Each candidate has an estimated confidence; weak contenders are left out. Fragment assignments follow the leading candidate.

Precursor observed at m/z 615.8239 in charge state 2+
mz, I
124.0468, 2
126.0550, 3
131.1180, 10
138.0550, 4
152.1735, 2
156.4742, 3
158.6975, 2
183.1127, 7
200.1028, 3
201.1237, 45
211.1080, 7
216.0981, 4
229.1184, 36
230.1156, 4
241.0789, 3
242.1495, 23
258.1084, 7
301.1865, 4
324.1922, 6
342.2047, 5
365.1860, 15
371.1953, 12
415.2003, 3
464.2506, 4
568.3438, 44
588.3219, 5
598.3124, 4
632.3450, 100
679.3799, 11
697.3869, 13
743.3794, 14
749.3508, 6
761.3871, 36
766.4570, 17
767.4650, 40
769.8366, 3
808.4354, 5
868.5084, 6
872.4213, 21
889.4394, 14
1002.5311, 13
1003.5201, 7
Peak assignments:
365.19: y3
464.25: y4
632.35: y6
761.39: y7
889.44: y8
1002.53: y9
229.12: b2
342.20: b3
301.19: y3-CH4SO
568.34: y6-CH4SO
697.39: y7-CH4SO
743.38: y7-H2O
872.42: y8-NH3
211.11: b2-H2O
324.19: b3-H2O
201.12: a2
230.12: internal-QE-CO
242.15: internal-LQ
258.11: internal-QE
371.20: internal-LQE
415.20: internal-PAVM[+15.9949]
Shortlist:
  EVLQEPAVM[+15.9949]AK (confidence 0.99)
Formula: C53H91N13O18S; Theoretical neutral mass: 1229.6326 Da; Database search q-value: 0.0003

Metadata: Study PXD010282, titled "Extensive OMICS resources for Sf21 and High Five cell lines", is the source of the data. Species in the dataset: Spodoptera frugiperda and Trichoplusia ni. Peptides were generated by digestion with trypsin. These are deconvoluted peaks, so an ion of higher charge, the precursor included, can appear at its 1+ m/z.